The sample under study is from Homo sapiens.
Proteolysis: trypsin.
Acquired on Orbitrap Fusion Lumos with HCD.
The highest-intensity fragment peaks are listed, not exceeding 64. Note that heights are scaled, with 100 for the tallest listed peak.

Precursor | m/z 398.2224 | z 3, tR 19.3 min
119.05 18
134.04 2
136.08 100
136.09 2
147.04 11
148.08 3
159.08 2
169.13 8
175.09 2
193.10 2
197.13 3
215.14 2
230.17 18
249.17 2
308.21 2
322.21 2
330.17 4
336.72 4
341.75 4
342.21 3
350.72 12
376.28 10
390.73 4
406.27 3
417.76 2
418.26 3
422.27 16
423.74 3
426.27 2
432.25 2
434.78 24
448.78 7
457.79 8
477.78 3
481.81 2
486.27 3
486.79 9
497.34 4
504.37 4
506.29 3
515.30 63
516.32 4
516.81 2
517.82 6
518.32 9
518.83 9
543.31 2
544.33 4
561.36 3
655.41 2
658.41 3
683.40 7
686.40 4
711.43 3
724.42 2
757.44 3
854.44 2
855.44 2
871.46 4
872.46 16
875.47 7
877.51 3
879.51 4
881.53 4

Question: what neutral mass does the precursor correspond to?
1191.645 Da, which is the difference m/z − 1.00728 multiplied by 3.

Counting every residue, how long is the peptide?
It contains 8 residues.

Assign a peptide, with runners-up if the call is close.
1. YGEK[TMT6plex]RPVD, 0.99

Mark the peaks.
{"y(1)": 134.04, "y(3)": 330.17, "y(4)": 486.27, "y(5)(2+)": 422.27, "y(6)(2+)": 486.79, "y(7)(2+)": 515.30, "b(5)(2+)": 432.25, "y(6)-H2O(2+)": 477.78, "y(7)-H2O(2+)": 506.29, "b(5)-NH3(2+)": 423.74, "a(2)": 193.10, "internal PV-CO": 169.13, "internal PV": 197.13, "internal GEK[TMT6plex]": 544.33, "immonium Y": 136.08, "whole tag": 230.17}

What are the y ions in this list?
y1, y3, y4, y5, y6 and y7.

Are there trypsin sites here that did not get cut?
Missed cleavages: 1; C-terminal to K4.

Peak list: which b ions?
b5.